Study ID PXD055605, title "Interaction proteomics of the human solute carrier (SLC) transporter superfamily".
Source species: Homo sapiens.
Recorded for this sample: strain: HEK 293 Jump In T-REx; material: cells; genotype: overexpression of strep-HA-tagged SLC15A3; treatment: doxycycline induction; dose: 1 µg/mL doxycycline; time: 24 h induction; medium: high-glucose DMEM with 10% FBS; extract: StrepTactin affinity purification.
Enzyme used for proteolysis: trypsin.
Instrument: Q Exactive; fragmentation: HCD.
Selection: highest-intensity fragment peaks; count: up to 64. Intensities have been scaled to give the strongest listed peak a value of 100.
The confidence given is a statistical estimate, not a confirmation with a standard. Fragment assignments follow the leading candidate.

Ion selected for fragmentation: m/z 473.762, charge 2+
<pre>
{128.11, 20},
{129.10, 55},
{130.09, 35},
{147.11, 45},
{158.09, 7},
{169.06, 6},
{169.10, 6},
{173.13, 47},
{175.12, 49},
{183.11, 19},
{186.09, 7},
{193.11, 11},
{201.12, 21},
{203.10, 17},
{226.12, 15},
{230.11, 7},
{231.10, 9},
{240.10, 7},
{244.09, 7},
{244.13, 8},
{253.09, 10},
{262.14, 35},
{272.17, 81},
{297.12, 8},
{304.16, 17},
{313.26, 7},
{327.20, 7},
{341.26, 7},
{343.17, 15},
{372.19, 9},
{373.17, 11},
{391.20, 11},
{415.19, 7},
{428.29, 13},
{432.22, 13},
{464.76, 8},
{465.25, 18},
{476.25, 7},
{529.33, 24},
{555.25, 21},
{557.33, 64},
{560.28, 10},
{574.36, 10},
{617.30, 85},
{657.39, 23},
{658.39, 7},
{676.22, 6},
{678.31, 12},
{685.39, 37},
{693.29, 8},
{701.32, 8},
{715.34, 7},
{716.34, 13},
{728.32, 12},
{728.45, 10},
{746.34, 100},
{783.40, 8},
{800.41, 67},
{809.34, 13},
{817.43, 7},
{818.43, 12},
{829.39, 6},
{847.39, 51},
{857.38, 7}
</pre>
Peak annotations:
147.11 → y1 +K
262.14 → y2 +D
341.26 → b3 +GK[Trimethyl]I
428.29 → b4 +S
557.33 → b5 +E
685.39 → b6 +Q
800.41 → b7 +D
129.10 → y1-H2O
130.09 → y1-NH3
244.13 → y2-H2O
372.19 → y3-H2O
373.17 → y3-NH3
313.26 → a3
529.33 → a5
657.39 → a6
464.76 → parent-H2O 2+
465.25 → parent-NH3 2+
Candidate sequences:
  GK[Trimethyl]ISEQDK	fair
Measured neutral mass: 945.509 Da